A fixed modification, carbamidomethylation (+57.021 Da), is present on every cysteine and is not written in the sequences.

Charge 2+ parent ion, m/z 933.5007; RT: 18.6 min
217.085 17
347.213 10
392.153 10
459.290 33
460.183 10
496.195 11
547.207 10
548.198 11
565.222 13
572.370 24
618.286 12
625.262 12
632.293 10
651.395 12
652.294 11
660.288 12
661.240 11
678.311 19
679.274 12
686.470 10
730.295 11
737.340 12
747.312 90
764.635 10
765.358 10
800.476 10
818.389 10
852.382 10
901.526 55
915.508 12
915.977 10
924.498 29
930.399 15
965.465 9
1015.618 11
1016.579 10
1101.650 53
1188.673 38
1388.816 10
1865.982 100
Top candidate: FNSESLSSLTDILIQAK, 0.99
Modifications: none
Chemical formula: C82H136N20O29
Precursor error: +4.6 ppm
Matched intensity: 59%
Bonds covered: 9 of 16
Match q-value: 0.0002
Protein match: Steroid 17-alpha-hydroxylase/17,20 lyase (Cyp17a1, P27786)
Position in protein: 253-269
Observed mass: 1864.987 Da
Peak annotations:
217.085 17 ?
347.213 10 ?
392.153 10 ?
459.290 33 y(4)
460.183 10 b(4)-H2O
496.195 11 ?
547.207 10 b(5)-H2O
548.198 11 b(5)-NH3
565.222 13 b(5)
572.370 24 y(5)
618.286 12 ?
625.262 12 ?
632.293 10 ?
651.395 12 y(12)++
652.294 11 ?
660.288 12 b(6)-H2O
661.240 11 ?
678.311 19 b(6)
679.274 12 ?
686.470 10 ?
730.295 11 ?
737.340 12 ?
747.312 90 ?
764.635 10 ?
765.358 10 ?
800.476 10 y(7)
818.389 10 ?
852.382 10 b(8)
901.526 55 y(8)
915.508 12 ?
915.977 10 ?
924.498 29 precursor-H2O++
930.399 15 ?
965.465 9 b(9)
1015.618 11 ?
1016.579 10 ?
1101.650 53 y(10)
1188.673 38 y(11)
1388.816 10 y(13)
1865.982 100 precursor

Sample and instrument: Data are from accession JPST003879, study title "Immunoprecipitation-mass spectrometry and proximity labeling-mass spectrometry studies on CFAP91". The sample derives from Mus musculus. Conditions of this sample: method: nanoLC-MS/MS, timsTOF Pro. Proteins were cut into peptides with trypsin.